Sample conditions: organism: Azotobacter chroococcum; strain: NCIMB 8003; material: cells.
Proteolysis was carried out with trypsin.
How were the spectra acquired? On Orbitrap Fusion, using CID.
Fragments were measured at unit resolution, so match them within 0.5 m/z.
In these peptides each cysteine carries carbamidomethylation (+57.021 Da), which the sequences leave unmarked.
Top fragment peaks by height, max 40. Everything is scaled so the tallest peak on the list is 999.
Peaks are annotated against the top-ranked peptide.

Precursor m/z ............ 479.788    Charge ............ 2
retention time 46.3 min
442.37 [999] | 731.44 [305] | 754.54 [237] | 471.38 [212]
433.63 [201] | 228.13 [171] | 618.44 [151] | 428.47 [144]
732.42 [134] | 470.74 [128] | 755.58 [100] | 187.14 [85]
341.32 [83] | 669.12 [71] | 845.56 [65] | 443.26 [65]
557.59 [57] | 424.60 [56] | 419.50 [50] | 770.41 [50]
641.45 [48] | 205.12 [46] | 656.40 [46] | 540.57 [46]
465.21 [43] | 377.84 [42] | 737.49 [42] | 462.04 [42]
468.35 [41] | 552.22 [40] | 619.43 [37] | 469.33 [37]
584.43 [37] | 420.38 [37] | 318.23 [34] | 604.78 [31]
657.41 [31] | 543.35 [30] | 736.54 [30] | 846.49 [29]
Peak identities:
205.12  y(2)
318.23  y(3)
618.44  y(6)
731.44  y(7)
845.56  y(8)
228.13  b(2)
341.32  b(3)
641.45  b(6)
754.54  b(7)
442.37  b(8)++
187.14  y(2)-H2O
736.54  b(7)-H2O
737.49  b(7)-NH3
470.74  p-H2O++
619.43  y(6) 13C
732.42  y(7) 13C
755.58  b(7) 13C
846.49  y(8) 13C
Best candidate: INLKATLEG
Confidence: secure, 99%
Close rivals: none close
Formula: C42H75N11O14
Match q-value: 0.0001
Measured neutral mass: 957.561 Da
Residues whose order the peaks leave open: K4-T6